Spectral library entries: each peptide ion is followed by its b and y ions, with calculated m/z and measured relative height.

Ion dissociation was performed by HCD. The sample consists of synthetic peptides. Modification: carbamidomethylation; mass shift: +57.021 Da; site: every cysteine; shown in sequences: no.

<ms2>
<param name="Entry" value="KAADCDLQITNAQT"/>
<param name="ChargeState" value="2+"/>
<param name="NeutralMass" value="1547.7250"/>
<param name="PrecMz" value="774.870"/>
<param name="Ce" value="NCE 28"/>
<mz_values>651.31 902.40 1015.49 248.12 774.35 1116.54 558.77 451.71 1301.62 661.26 508.25 1230.58 386.20 319.16 534.25 615.79 271.18 387.68 433.20 546.23 120.07 200.14 647.34 715.34</mz_values>
<intensity_values>1.000 0.750 0.740 0.510 0.430 0.280 0.220 0.210 0.210 0.180 0.160 0.160 0.140 0.120 0.120 0.100 0.070 0.060 0.060 0.060 0.050 0.050 0.050 0.040</intensity_values>
<ion>"b12^2" "b8" "b9" "y2" "b7" "b10" "b10^2" "b8^2" "b12" "b6" "b9^2" "b11" "b4" "y3" "y5" "b11^2" "b3" "b7^2" "y4" "b5" "y1" "b2" "y6" "b13^2"</ion>
</ms2>

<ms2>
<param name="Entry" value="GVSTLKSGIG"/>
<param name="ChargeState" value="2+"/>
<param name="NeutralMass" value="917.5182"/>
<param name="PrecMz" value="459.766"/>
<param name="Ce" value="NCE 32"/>
<mz_values>157.10 762.44 461.27 574.36 675.40 730.41 244.13 189.12 333.18 422.25 458.26 345.18 843.49 365.71 673.39</mz_values>
<intensity_values>1.000 0.970 0.950 0.800 0.340 0.290 0.170 0.090 0.080 0.060 0.050 0.030 0.030 0.020 0.020</intensity_values>
<ion>"b2" "y8" "y5" "y6" "y7" "b8" "b3" "y2" "y4" "b9^2" "b5" "b4" "b9" "b8^2" "b7"</ion>
</ms2>

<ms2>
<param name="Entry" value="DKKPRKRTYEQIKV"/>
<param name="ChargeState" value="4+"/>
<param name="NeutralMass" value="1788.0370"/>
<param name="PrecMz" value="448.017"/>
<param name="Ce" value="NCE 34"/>
<mz_values>715.90 477.60 118.09 515.98 772.44 651.87 246.18 473.28 515.29 557.99 434.91 660.89 440.93 244.13 587.35</mz_values>
<intensity_values>1.000 0.667 0.413 0.349 0.286 0.270 0.143 0.143 0.143 0.127 0.095 0.095 0.079 0.048 0.048</intensity_values>
<ion>"b11^2" "b11^3" "y1" "y12^3" "b12^2" "b10^2" "y2" "y11^3" "b12^3" "b13^3" "b10^3" "y10^2" "y10^3" "b2" "b9^2"</ion>
</ms2>

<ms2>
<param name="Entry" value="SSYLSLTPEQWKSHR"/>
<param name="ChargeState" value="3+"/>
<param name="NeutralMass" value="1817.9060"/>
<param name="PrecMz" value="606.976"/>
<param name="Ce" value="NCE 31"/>
<mz_values>684.85 534.27 584.80 741.40 1067.54 338.13 641.34 175.12 399.21 175.07 713.38 822.93 527.30 451.22 841.44 1168.59 312.18 485.75 970.49 421.23 538.25</mz_values>
<intensity_values>1.000 0.820 0.560 0.410 0.310 0.240 0.210 0.110 0.100 0.080 0.080 0.080 0.070 0.060 0.060 0.050 0.030 0.030 0.030 0.020 0.020</intensity_values>
<ion>"y11^2" "y8^2" "y9^2" "y12^2" "y8" "b3" "y10^2" "y1" "y3" "b2" "y5" "y13^2" "y4" "b4" "y6" "y9" "y2" "y7^2" "y7" "y6^2" "b5"</ion>
</ms2>